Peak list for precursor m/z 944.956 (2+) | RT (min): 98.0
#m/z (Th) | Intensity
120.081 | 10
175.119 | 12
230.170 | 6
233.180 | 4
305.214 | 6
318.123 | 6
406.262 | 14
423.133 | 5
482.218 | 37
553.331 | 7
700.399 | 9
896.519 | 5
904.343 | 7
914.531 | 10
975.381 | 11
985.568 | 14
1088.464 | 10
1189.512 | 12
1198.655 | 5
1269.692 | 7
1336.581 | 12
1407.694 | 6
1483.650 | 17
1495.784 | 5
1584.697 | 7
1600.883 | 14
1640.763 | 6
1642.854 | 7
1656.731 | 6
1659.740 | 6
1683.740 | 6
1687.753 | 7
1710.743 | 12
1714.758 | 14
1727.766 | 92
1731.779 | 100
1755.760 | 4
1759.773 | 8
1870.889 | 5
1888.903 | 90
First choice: (tmtpro)-TFFTLAFC(cam)DFC(cam)R (0.99)
PTMs: a TMTpro tag on the N-terminus, carbamidomethylation on C8 and carbamidomethylation on C11
Chemical formula: C81[13C]7H126N18[15N]2O22S2
Theoretical neutral mass: 1887.8973 Da
Intensity explained: 48%
Cleavages seen: 8 of 11
From protein: non-specific serine/threonine protein kinase (Braf, A0ABK0LDY4)
Protein's organism: Rattus norvegicus
Stretches of unproven order: F7-D9, F10-C11
Peak identities: 1888.903 p+, 482.218 y3+, 1483.650 y11+, 985.568 b6+, 406.262 b1+, 1189.512 y9+, 1336.581 y10+, 175.119 y1+, 975.381 y7+, 1088.464 y8+, 120.081 imm(F), 914.531 b5+, 700.399 b3+, 553.331 b2+, 904.343 y6+, 305.214 cleaved tag, 318.123 y2-NH3+, 1407.694 b9+, 896.519 b5-H2O+, 423.133 int(FC(cam)D)

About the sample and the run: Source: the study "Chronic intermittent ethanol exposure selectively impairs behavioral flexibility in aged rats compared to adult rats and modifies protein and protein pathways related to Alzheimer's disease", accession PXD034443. Sample source (organism): Rattus norvegicus. Conditions of this sample: material: hippocampus; time: aged (70 weeks old at start); tmt mix: ethanol gavage and water gavage rats; fraction: 22. Proteins were subjected to digestion with trypsin. Instrument = Q Exactive HF.